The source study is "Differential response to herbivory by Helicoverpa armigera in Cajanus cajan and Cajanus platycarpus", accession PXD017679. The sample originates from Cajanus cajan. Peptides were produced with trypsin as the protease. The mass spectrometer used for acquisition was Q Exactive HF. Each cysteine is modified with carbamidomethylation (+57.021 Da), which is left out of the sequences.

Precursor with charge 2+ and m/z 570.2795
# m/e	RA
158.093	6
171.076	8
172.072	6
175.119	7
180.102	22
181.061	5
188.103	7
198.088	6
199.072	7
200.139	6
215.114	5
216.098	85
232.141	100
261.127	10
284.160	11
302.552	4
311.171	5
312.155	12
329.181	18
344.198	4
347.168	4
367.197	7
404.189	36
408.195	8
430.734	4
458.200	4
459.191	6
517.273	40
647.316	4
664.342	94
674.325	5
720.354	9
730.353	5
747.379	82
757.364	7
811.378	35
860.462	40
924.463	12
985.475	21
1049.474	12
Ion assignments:
y1-NH3 158.093
y1 175.119
a2 188.103
b2-H2O 198.088
b2-NH3 199.072
y2-NH3 215.114
b2 216.098
y2 232.141
int(IM(ox)) 261.127
b3-H2O 311.171
b3-NH3 312.155
b3 329.181
y3 347.168
y4 404.189
int(IM(ox)F) 408.195
b4-NH3 459.191
y5 517.273
y6-NH3 647.316
y6 664.342
y7-CH4SO 747.379
y7 811.378
y8-CH4SO 860.462
y8 924.463
Interpretation: TNIM(ox)FLGDGR
ID confidence: 99%
Not ruled out: n/a
PTMs: oxidation on M4
Matched intensity: 82%
Source protein: Pectinesterase (KK1_034912, A0A151RMA2)
Precursor neutral mass: 1138.544 Da